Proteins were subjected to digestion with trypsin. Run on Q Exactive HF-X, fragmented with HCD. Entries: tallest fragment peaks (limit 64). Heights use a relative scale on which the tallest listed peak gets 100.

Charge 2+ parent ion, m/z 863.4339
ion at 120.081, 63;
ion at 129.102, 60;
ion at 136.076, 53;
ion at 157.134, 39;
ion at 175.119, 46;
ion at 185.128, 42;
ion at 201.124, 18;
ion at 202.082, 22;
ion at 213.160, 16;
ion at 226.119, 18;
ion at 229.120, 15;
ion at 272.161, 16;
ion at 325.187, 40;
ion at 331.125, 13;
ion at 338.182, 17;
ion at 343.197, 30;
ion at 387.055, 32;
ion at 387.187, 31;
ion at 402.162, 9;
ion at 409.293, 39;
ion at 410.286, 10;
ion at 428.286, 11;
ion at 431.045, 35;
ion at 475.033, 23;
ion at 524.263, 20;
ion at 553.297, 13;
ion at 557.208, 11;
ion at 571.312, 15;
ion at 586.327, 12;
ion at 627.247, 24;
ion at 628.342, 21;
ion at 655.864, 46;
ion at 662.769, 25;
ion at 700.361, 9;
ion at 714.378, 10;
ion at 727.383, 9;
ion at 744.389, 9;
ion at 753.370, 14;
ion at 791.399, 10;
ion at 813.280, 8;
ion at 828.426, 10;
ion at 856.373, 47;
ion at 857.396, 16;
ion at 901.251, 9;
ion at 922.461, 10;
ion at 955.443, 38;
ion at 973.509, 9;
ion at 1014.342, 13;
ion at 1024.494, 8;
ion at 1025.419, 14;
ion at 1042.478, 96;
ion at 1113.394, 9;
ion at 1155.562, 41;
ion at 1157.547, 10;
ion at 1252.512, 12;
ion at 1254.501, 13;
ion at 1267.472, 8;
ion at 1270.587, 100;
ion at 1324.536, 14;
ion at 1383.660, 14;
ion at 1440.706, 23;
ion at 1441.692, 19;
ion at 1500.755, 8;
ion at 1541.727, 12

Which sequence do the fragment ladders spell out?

The precursor has m/z 863.4339 and charge 2+, which gives a neutral mass of 1724.853 Da.

y ions in order from the C-terminus, measured from water plus a proton (19.018):
y1 175.119: +156.101 = R
y2 338.182: +163.063 = Y
y3 524.263: +186.081 = W
y5 753.370: +229.107 = a gap that could be Q + T
y6 856.373: +103.003 = C
y7 955.443: +99.070 = V
y8 1042.478: +87.035 = S
y9 1155.562: +113.084 = L/I
y10 1270.587: +115.025 = D
y11 1383.660: +113.073 = L/I
y13 1541.727: +158.067 = a gap that could be A + S, or G + T
Mass difference, last y ion to MH+: 184.13 = a gap that could be A + L/I

b series | from N-terminus | start H+ (1.007):
b2 185.128: +184.121 = a gap that could be A + L/I
b4 343.197: +158.069 = a gap that could be A + S, or G + T
b6 571.312: +228.115 = a gap that could be D + L/I, or E + V
b ion 973.509: +402.197 = a gap, left open

The steps fix <gap 184.121><gap 158.069>LDLSVC<gap 229.107>WYR, where a mass stands for residues that they leave open. Each L may be isoleucine.

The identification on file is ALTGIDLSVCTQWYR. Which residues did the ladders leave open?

Gap 184.121 -> AL (184.121)
Gap 158.069 -> TG (158.069)
Gap 229.107 -> TQ (229.106)
Peptide mass: 1724.856 Da (calculated).

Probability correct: 99%
Annotation: 175.12: y1, 338.18: y2, 524.26: y3, 753.37: y5, 856.37: y6, 955.44: y7, 1042.48: y8, 1155.56: y9, 1270.59: y10, 1383.66: y11, 1440.71: y12, 1541.73: y13, 185.13: b2, 343.20: b4, 571.31: b6, 973.51: b10, 325.19: b4-H2O, 553.30: b6-H2O, 157.13: a2, 201.12: internal-LS, 229.12: internal-ID, 272.16: internal-LTG, 387.19: internal-TGID, 136.08: imm. Y